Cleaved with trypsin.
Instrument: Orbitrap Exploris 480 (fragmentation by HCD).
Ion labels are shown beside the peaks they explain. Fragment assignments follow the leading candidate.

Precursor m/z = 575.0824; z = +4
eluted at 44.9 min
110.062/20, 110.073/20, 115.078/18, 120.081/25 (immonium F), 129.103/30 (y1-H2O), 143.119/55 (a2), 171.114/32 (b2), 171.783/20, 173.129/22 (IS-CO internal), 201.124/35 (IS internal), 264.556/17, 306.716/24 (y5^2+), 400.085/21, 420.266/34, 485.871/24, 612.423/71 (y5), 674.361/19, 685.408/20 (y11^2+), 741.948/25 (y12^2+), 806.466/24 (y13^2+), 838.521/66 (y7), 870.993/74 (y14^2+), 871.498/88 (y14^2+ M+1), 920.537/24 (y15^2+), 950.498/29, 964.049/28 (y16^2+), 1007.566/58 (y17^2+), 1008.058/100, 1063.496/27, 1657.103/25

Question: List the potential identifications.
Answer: IGISSVEELFRDIPEPVRLK [99%]

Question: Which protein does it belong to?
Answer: Probable glycine dehydrogenase (decarboxylating) subunit 1 (gcvPA, A0A8S0WHQ8), residues 15 to 34.

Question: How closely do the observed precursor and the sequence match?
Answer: Compared with the calculated m/z (575.0770), the error amounts to +9.3 ppm.

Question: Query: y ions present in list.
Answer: y5, y7, y11, y12, y13, y14, y15, y16 and y17.

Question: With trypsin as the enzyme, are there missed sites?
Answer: missed=2; after R11 and R18.